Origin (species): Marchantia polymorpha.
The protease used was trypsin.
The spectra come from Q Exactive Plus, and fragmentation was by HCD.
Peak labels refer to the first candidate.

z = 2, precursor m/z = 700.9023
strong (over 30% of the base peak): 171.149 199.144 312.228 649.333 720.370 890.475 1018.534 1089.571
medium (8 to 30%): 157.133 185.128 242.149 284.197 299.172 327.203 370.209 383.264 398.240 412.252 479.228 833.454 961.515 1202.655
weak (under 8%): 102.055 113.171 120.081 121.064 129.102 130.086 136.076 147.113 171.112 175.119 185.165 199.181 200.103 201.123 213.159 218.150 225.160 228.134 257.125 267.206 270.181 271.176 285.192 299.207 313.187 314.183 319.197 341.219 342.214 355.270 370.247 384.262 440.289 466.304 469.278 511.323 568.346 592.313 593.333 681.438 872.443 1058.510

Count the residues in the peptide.
15 residues in total.

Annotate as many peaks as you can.
147.11 y1 +K | 218.15 y2 +A | 319.20 y3 +T | 479.23 y4 +C(cam) | 592.31 y5 +L | 649.33 y6 +G | 720.37 y7 +A | 833.45 y8 +L | 890.48 y9 +G | 961.52 y10 +A | 1018.53 y11 +G | 1089.57 y12 +A | 1202.66 y13 +I | 199.14 b2 +VV | 312.23 b3 +I | 383.26 b4 +A | 440.29 b5 +G | 511.32 b6 +A | 568.35 b7 +G | 129.10 y1-18 | 130.09 y1-17 | 201.12 y2-17 | 171.15 a2 | 355.27 a4 | 157.13 int(IA-28) | 171.11 int(GL) | 185.13 int(IA) | 185.17 int(VI-28) | 200.10 int(AGA) | 213.16 int(VI) | 242.15 int(IAG) | 257.13 int(AGAG) | 284.20 int(VIA) | 299.17 int(GAGL) | 313.19 int(IAGA) | 341.22 int(VIAG)

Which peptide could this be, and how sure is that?
VVIAGAGLAGLC(cam)TAK
Assignment confidence: high